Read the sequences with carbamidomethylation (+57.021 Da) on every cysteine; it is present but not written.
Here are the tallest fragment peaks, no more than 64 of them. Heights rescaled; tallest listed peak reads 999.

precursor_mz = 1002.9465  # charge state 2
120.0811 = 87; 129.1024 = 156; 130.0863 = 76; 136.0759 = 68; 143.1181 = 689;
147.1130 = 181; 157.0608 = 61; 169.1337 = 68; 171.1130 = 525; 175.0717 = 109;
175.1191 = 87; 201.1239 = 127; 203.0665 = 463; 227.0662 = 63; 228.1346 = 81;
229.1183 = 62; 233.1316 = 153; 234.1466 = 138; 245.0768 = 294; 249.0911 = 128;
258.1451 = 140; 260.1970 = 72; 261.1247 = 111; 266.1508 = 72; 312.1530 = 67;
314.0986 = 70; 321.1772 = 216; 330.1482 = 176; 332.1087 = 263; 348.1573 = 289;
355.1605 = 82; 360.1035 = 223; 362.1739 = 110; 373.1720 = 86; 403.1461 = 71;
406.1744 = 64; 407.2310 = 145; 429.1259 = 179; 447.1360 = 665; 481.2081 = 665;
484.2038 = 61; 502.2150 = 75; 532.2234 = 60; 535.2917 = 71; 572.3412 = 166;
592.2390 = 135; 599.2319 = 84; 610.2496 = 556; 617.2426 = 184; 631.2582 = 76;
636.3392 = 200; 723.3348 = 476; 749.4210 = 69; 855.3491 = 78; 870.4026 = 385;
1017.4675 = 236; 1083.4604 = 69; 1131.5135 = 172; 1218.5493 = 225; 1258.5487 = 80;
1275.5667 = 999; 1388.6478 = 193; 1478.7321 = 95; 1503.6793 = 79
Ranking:
1. AVSDEDIGSNFFLECSSK, almost certain, 99%
Mods: only the fixed ones | Error: +0.1 ppm | Matched intensity: 77% | Bond coverage: 16 of 17 | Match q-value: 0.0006 | Protein match: NEDD8-activating enzyme E1 regulatory subunit (LOC118281876, A0A2H1WS32) | Position in protein: 69-86 | Protein's organism: Spodoptera frugiperda | Measured neutral mass: 2003.878 Da
Peak identities: imm. F at 120.0811; y1-18 at 129.1024; y1-17 at 130.0863; a2 at 143.1181; y1 at 147.1130; internal SS-18 at 157.0608; b2 at 171.1130; internal SS at 175.0717; internal DI-28 at 201.1239; internal SD at 203.0665; internal DE-18 at 227.0662; internal DI at 229.1183; y2 at 234.1466; internal DE at 245.0768; b3 at 258.1451; internal SDE-18 at 314.0986; y3 at 321.1772; internal SDE at 332.1087; b4-18 at 355.1605; internal DED at 360.1035; b4 at 373.1720; internal GSNF at 406.1744; internal SDED at 447.1360; y4 at 481.2081; b5-18 at 484.2038; b5 at 502.2150; y5-18 at 592.2390; b6-18 at 599.2319; y5 at 610.2496; b6 at 617.2426; y6 at 723.3348; y7 at 870.4026; y8 at 1017.4675; y9 at 1131.5135; y10 at 1218.5493; y11-17 at 1258.5487; y11 at 1275.5667; y12 at 1388.6478; y13 at 1503.6793

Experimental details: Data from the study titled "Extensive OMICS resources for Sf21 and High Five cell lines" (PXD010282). The study's record names Spodoptera frugiperda and Trichoplusia ni. Conditions of this sample: strain: Sf21; material: cells; extract: tryptic peptides, high pH reversed-phase prefractionated; method: MaxQuant Andromeda peak list, HCD FTMS. Enzymatic digestion was performed using trypsin. Fragment m/z values are singly charged equivalents where a charge could be assigned, and as recorded otherwise.